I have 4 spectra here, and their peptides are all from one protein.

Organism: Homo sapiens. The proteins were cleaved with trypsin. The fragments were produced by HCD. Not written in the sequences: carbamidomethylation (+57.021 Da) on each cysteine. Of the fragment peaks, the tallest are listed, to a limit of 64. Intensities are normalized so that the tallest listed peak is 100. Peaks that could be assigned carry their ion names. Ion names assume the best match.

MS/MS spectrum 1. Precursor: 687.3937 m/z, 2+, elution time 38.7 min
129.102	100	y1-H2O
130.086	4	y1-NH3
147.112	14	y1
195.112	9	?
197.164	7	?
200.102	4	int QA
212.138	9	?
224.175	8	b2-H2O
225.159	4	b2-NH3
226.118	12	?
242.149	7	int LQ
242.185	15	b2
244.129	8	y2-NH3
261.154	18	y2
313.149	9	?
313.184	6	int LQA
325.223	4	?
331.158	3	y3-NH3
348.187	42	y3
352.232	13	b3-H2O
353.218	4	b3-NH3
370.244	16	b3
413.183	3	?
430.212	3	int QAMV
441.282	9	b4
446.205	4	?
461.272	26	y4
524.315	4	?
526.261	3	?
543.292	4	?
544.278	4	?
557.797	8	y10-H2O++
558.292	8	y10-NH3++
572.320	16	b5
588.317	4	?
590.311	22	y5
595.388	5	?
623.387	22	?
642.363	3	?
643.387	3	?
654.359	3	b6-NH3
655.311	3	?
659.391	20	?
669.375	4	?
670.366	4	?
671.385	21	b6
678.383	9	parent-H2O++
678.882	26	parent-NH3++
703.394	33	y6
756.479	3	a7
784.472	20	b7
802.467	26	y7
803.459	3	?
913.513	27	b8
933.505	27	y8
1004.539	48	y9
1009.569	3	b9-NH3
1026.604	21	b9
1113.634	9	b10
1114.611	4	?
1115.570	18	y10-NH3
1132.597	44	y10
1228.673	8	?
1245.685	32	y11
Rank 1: KLQAMVIEISNK, high, 99%

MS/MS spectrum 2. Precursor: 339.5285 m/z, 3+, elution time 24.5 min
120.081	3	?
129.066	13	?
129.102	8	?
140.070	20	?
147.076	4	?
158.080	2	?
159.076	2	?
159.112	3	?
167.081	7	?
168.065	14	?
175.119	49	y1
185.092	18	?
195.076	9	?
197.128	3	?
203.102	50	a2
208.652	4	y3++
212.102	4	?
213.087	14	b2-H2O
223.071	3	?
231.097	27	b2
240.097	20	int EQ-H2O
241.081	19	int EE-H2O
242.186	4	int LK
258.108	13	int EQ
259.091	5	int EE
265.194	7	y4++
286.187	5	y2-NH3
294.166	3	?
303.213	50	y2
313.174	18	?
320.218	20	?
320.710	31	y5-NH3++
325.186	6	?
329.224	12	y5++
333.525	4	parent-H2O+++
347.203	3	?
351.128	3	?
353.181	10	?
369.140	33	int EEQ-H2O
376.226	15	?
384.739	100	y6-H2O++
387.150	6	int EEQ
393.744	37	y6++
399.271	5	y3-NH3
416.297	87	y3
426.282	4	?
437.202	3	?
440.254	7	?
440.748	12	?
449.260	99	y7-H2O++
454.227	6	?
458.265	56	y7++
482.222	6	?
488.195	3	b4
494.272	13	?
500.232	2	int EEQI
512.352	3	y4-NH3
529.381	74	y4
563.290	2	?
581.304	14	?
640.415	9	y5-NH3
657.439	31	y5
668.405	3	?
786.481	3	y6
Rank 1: TEEQILKR, high, 99%

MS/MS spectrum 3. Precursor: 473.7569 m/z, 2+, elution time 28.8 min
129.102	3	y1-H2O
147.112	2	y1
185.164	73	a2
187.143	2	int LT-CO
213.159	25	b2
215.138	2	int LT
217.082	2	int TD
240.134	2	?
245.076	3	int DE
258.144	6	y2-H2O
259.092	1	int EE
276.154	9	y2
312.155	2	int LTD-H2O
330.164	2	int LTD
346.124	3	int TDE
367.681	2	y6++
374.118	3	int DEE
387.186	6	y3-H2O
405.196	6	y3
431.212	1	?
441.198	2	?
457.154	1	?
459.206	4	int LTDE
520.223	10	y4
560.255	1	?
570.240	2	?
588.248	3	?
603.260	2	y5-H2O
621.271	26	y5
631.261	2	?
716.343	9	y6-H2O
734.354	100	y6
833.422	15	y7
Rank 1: LVLTDEEK, high, 99%

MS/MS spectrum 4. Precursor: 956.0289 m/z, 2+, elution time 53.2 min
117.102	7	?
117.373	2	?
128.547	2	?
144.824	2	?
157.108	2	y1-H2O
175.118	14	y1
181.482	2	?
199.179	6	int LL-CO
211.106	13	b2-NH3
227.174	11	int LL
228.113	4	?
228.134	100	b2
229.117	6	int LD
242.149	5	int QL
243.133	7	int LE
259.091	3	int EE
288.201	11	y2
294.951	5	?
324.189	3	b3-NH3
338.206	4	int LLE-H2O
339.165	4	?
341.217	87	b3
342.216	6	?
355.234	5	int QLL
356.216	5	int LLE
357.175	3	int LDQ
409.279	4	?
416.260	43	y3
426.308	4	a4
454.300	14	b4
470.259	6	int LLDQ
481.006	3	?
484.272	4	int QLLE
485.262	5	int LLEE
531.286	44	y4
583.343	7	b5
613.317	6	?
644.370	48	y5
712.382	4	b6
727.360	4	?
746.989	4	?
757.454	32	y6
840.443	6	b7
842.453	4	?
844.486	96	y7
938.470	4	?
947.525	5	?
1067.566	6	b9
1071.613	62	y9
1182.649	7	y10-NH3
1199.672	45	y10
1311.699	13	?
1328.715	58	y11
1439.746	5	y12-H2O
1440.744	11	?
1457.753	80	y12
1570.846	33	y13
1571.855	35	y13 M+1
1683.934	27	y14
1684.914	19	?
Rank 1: VQLLEEQNLSLLDQLR, high, 99%

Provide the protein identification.
Cyclic AMP-responsive element-binding protein 3 (CREB3, O43889).

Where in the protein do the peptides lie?
LVLTDEEK (120-127), TEEQILKR (146-153), VQLLEEQNLSLLDQLR (196-211), KLQAMVIEISNK (212-223).

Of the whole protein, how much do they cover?
Coverage: 44 of 371 residues, 12%.